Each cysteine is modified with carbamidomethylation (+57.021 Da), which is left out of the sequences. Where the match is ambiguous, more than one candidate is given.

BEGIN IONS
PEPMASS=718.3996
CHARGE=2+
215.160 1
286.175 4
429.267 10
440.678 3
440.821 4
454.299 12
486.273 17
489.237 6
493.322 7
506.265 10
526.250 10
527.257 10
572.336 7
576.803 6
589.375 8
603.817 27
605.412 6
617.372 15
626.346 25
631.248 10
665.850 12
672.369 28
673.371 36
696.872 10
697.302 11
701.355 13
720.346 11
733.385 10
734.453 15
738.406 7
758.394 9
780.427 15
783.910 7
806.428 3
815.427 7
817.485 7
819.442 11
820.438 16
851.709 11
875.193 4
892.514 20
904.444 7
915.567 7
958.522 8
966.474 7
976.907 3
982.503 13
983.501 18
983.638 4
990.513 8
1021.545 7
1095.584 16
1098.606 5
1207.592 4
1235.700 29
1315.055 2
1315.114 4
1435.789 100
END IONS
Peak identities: y5+ at 672.369, y6+ +F at 819.442, y7+ +Y at 982.503, y8+ +I at 1095.584, b4+ at 454.299, b5+ +Y at 617.372, y9-NH3++ at 603.817, a5+ at 589.375
Likeliest peptide: VIQIYFPK[+86.0368]EGR, 40%
Precursor neutral mass: 1434.785 Da

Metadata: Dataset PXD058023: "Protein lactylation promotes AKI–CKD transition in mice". Source organism: Mus musculus. The sample: material: kidney. Peptides were produced with trypsin as the protease. Acquired on timsTOF Pro. Fragment peaks have been charge-reduced to 1+ wherever their charge could be determined.